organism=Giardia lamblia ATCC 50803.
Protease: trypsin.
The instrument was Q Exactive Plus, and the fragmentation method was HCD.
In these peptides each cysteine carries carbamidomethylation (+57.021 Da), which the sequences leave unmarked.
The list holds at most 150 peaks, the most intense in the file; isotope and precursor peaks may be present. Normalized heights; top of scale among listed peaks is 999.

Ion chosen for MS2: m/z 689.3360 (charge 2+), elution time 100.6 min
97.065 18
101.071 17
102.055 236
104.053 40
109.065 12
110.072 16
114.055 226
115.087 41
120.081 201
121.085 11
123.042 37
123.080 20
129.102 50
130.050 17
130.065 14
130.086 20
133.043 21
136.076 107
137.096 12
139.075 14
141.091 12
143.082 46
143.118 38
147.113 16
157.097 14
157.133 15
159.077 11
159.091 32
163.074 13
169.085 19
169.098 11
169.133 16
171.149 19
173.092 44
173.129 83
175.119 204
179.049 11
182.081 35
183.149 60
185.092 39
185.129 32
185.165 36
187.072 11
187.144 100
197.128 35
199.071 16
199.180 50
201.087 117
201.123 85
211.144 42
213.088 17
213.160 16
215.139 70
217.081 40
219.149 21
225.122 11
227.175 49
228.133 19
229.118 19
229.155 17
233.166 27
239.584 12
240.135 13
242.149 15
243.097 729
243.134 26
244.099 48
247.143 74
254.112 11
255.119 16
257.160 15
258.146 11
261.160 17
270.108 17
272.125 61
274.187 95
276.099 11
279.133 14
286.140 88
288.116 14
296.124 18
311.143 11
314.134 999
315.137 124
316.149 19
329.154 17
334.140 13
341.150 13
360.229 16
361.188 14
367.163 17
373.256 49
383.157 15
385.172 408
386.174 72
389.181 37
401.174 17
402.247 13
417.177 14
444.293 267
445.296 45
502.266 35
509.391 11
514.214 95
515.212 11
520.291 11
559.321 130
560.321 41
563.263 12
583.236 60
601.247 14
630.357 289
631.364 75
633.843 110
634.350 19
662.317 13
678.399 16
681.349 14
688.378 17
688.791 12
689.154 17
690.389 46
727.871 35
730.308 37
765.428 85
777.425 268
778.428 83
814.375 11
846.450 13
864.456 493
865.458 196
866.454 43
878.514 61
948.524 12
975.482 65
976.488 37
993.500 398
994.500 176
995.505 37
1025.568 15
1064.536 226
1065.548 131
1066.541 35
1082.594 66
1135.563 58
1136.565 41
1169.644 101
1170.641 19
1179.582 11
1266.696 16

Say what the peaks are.
y1 at 175.119; y2 at 274.187; y3 at 373.256; y4 at 444.293; y5 at 559.321; y6 at 630.357; y7 at 777.425; y8 at 864.456; y9 at 993.500; y10 at 1064.536; b1 at 114.055; b2 at 243.097; b3 at 314.134; b4 at 385.172; b5 at 514.214; b6 at 601.247; y2-NH3 at 257.160; y8-H2O at 846.450; y9-H2O at 975.482; b3-H2O at 296.124; b4-H2O at 367.163; b6-H2O at 583.236; b7-H2O at 730.308; a3 at 286.140; internal AA-CO at 115.087; internal AA at 143.082; internal AD-CO at 159.077; internal EA-CO at 173.092; internal AD at 187.072; internal ES-H2O at 199.071; internal EA at 201.087; internal ES at 217.081; internal EAA-H2O at 254.112; internal EAA at 272.125; internal FAD at 334.140; Imm-E at 102.055; Imm-F at 120.081; Imm-F M+1 at 121.085; b2 M+1 at 244.099; b3 M+1 at 315.137; b4 M+1 at 386.174; y4 M+1 at 445.296; b5 M+1 at 515.212; y5 M+1 at 560.321; y6 M+1 at 631.364; y7 M+1 at 778.428; y8 M+1 at 865.458; y9-H2O M+1 at 976.488; y9 M+1 at 994.500; y9 M+2 at 995.505; y10 M+1 at 1065.548

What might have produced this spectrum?
[+42.0106]-AEAAESFADAVVR
ID confidence: very strong, 99%

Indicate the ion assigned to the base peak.
At m/z 314.134 the ion is b3, which denotes the first 3 residues (AEA), charge 1+.